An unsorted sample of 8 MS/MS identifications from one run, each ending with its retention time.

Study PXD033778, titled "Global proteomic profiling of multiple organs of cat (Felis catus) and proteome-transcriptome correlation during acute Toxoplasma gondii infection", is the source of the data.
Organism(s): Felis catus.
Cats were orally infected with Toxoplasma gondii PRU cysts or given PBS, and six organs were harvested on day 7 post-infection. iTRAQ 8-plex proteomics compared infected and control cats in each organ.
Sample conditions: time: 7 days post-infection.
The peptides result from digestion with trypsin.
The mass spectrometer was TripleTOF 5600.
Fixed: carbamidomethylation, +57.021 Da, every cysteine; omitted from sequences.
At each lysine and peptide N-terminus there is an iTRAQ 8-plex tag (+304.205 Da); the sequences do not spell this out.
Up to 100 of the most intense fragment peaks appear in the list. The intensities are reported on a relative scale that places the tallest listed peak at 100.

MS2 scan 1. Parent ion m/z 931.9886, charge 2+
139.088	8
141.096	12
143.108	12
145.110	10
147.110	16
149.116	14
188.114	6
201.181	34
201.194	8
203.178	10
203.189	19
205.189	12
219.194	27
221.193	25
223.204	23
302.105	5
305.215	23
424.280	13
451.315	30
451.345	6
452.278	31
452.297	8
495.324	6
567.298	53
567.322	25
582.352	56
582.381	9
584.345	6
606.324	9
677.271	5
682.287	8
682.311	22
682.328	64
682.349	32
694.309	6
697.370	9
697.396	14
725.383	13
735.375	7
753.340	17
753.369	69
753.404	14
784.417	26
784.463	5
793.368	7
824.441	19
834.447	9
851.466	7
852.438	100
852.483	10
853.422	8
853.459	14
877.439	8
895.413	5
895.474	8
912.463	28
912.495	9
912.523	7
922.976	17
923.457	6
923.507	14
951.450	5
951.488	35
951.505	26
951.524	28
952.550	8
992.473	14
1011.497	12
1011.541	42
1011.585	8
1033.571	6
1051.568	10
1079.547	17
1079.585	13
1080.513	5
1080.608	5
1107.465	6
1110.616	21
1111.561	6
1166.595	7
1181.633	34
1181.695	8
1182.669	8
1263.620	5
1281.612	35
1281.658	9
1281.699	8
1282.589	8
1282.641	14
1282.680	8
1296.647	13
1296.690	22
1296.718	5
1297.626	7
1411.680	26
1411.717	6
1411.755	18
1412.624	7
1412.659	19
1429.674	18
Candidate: FDDAVVQSDMK (prob. 0.99)
Annotation:
- 424.280: a1
- 451.315: y1
- 452.278: b1
- 567.298: b2
- 582.352: y2
- 682.328: b3
- 697.396: y3
- 735.375: b4-H2O
- 753.369: b4
- 784.417: y4
- 824.441: a5
- 852.438: b5
- 912.463: y5
- 922.976: p-H2O^2
- 923.507: a6
- 951.505: b6
- 1011.541: y6
- 1051.568: a7
- 1079.585: b7
- 1110.616: y7
- 1166.595: b8
- 1181.633: y8
- 1263.620: b9-H2O
- 1281.612: b9
- 1296.690: y9
- 1411.717: y10
- 1412.659: b10
Eluted at 30.5 min

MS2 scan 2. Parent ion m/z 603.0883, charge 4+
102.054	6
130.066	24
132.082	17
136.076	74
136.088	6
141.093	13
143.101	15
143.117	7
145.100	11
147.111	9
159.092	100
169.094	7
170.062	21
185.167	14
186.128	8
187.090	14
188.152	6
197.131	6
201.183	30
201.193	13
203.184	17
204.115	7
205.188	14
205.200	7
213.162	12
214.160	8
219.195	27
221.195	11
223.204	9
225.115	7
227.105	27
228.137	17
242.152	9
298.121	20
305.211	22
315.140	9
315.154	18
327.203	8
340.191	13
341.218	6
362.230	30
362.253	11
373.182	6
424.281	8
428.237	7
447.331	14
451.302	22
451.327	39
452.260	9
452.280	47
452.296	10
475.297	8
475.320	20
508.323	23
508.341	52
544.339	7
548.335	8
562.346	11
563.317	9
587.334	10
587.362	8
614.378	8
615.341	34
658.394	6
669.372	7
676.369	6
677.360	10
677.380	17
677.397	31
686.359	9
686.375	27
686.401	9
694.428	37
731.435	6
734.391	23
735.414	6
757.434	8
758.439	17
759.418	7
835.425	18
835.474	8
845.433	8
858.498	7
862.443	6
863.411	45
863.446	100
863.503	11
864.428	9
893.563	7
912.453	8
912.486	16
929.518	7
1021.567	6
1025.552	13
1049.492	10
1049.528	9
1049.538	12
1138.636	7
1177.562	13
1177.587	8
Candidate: GLSDGEWQLVLNVWGK (prob. 0.99)
Annotation:
- 102.054: Imm-E
- 159.092: Imm-W
- 305.211: intact tag
- 327.203: internal-VLN
- 341.218: internal-QLV
- 362.230: b1
- 447.331: a2
- 451.327: y1
- 475.320: b2
- 508.341: y2
- 544.339: b3-H2O
- 562.346: b3
- 677.380: b4
- 677.397: y3-NH3
- 694.428: y3
- 734.391: b5
- 845.433: b6-H2O
- 863.446: b6
- 1049.528: b7
- 1177.587: b8
Eluted at 51.2 min

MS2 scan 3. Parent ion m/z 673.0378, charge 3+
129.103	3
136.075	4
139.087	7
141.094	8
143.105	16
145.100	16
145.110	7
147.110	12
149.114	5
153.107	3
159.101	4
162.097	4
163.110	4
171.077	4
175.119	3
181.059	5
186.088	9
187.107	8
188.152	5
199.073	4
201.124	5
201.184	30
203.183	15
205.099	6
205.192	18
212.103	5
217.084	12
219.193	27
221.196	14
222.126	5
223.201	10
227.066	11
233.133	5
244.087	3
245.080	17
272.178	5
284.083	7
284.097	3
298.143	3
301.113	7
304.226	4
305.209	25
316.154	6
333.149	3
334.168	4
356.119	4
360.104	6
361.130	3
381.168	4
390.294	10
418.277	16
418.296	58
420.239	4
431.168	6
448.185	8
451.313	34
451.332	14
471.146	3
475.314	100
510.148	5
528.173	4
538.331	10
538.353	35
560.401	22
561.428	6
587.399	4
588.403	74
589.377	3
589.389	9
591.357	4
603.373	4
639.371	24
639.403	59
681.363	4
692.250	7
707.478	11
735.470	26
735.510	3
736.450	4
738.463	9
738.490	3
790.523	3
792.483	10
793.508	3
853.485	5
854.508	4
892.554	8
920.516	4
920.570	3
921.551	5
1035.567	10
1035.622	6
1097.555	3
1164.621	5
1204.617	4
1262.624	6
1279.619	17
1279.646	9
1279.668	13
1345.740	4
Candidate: IGIFGQDEDVTSK (prob. 0.99)
Annotation:
- 186.088: internal-GQ
- 201.124: internal-VT
- 301.113: internal-GQD
- 305.209: intact tag
- 360.104: internal-DED
- 390.294: a1
- 418.296: b1
- 451.313: y1
- 475.314: b2
- 538.353: y2
- 560.401: a3
- 588.403: b3
- 639.403: y3
- 707.478: a4
- 735.470: b4
- 738.463: y4
- 792.483: b5
- 853.485: y5
- 1035.567: b7
- 1097.555: y7
- 1164.621: b8
- 1262.624: b9-NH3
- 1279.646: b9
Eluted at 35.0 min

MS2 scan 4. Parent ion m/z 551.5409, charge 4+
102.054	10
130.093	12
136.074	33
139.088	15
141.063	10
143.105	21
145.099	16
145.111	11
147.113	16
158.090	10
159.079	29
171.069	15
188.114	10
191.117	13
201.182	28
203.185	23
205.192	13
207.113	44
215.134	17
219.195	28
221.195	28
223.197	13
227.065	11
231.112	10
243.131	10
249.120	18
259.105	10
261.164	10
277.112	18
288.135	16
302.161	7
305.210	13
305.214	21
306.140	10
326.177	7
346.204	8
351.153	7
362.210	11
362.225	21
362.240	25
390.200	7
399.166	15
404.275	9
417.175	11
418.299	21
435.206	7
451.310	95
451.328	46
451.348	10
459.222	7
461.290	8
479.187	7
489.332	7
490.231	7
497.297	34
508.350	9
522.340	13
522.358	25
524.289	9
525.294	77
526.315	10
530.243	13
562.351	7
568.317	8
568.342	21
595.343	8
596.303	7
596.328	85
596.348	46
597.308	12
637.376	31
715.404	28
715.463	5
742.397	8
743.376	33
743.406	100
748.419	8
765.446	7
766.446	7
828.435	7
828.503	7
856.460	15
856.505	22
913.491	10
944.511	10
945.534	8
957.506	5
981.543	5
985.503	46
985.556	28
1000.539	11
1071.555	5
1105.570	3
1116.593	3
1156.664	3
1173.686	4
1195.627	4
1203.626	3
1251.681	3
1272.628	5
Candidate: GYAFIEFASFEDAK (prob. 0.99)
Annotation:
- 102.054: Imm-E
- 136.074: Imm-Y
- 305.210: intact tag
- 362.240: b1
- 390.200: internal-FIE
- 451.310: y1
- 497.297: a2
- 522.358: y2
- 525.294: b2
- 568.342: a3
- 596.328: b3
- 637.376: y3
- 715.404: a4
- 743.406: b4
- 748.419: y4-H2O
- 913.491: y5
- 985.503: b6
- 1000.539: y6
- 1071.555: y7
- 1203.626: b8
- 1272.628: b9-H2O
Eluted at 49.0 min

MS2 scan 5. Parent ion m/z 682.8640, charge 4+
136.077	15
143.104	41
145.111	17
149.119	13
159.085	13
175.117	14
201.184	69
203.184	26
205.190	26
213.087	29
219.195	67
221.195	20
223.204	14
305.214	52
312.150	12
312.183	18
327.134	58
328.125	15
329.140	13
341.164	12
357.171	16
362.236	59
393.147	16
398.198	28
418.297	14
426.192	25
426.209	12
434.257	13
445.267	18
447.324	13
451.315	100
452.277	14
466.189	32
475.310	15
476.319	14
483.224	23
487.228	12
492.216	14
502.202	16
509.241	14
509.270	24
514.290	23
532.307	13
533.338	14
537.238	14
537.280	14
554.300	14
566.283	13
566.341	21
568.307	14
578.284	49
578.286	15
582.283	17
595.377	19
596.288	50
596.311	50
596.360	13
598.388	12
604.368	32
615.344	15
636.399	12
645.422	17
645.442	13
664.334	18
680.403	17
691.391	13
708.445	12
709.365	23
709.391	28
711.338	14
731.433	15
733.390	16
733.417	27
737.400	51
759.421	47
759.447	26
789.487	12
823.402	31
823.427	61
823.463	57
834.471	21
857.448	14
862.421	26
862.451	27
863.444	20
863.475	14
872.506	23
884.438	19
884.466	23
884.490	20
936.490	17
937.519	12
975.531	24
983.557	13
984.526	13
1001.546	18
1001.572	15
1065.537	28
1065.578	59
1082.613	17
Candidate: GM[Oxidation]SLNLEPDNVGVVVFGNDK (prob. 0.99)
Annotation:
- 305.214: intact tag
- 362.236: b1
- 451.315: y1
- 509.270: b2
- 566.341: y2
- 568.307: a3
- 578.286: b3-H2O
- 582.283: internal-PDNVGV
- 596.311: b3
- 709.391: b4
- 737.400: y4
- 823.427: b5
- 884.466: y5
- 983.557: y6
- 1001.546: y16-H2O^2
- 1065.537: b7
- 1065.578: y7-NH3
- 1082.613: y7
Eluted at 41.1 min

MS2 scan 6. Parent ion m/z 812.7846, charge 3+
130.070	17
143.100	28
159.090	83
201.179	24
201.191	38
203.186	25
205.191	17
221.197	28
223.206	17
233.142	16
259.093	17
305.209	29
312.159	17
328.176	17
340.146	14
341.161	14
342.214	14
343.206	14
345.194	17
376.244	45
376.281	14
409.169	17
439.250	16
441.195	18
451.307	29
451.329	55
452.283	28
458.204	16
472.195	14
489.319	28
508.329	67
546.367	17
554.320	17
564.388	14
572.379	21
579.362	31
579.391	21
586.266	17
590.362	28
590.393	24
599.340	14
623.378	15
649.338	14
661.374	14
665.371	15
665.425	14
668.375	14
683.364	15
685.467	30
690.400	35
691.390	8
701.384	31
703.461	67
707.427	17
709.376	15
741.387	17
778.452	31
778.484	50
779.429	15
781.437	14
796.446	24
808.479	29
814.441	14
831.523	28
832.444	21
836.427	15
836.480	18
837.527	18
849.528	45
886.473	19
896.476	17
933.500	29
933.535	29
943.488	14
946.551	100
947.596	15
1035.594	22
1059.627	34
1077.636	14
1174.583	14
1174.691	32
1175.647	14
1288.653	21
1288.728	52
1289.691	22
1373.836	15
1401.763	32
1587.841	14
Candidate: ALTLQDLDNIWAAQAGK (prob. 0.99)
Annotation:
- 159.090: Imm-W
- 376.244: b1
- 572.379: b3-H2O
- 590.393: b3
- 685.467: b4-H2O
- 690.400: y4-NH3
- 703.461: b4
- 707.427: y4
- 778.484: y5
- 831.523: b5
- 946.551: b6
- 1035.594: y7
- 1059.627: b7
- 1288.728: b9
- 1401.763: b10
- 1587.841: b11
Eluted at 49.7 min

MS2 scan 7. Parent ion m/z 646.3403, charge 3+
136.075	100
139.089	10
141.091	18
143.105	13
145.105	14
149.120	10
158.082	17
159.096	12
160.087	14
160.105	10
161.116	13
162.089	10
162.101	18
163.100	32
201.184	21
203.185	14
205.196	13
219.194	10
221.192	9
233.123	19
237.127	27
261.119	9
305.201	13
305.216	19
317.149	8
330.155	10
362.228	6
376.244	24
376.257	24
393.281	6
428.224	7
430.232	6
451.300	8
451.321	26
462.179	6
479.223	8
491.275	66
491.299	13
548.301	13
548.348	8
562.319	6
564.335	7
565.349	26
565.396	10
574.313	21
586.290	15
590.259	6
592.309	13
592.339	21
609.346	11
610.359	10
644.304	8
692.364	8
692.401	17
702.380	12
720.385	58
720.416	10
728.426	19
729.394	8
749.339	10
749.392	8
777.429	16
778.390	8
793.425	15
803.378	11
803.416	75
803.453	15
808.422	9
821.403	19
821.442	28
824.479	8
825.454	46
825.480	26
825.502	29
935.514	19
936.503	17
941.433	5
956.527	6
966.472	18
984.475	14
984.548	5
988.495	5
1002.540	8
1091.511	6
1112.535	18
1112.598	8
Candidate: ADTQTYQPYNK (prob. 0.99)
Annotation:
- 136.075: Imm-Y
- 305.216: intact tag
- 376.244: b1
- 451.321: y1
- 491.275: b2
- 564.335: a3
- 574.313: b3-H2O
- 702.380: b4-H2O
- 720.385: b4
- 728.426: y3
- 803.416: b5-H2O
- 821.442: b5
- 825.480: y4
- 936.503: y5-NH3
- 966.472: b6-H2O
- 984.475: b6
- 1112.535: b7
Eluted at 20.0 min

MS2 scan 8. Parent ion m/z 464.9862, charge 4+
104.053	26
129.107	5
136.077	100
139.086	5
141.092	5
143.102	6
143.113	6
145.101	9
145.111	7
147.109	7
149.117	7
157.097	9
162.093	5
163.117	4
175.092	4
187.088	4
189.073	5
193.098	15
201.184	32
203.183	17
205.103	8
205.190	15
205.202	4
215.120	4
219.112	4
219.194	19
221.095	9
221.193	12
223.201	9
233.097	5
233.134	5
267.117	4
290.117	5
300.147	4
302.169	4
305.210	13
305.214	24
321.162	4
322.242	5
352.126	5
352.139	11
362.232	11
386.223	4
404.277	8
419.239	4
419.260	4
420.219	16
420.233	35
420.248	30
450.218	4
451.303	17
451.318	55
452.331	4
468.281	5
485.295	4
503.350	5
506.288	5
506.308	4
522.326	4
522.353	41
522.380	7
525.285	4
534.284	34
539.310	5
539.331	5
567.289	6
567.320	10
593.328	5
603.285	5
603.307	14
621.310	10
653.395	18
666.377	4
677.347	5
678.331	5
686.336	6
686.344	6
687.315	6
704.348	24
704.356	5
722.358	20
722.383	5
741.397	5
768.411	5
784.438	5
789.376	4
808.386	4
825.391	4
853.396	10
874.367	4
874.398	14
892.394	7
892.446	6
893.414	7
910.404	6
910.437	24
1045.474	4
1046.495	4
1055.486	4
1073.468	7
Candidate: DNSTMGYMMAK (prob. 0.99)
Annotation:
- 104.053: Imm-M
- 136.077: Imm-Y
- 290.117: internal-TMG
- 305.210: intact tag
- 420.233: b1
- 451.318: y1
- 506.288: a2
- 522.353: y2
- 534.284: b2
- 593.328: a3
- 603.307: b3-H2O
- 621.310: b3
- 653.395: y3
- 704.348: b4-H2O
- 722.358: b4
- 784.438: y4
- 853.396: b5
- 893.414: b6-NH3
- 910.437: b6
- 1055.486: b7-H2O
- 1073.468: b7
Eluted at 29.2 min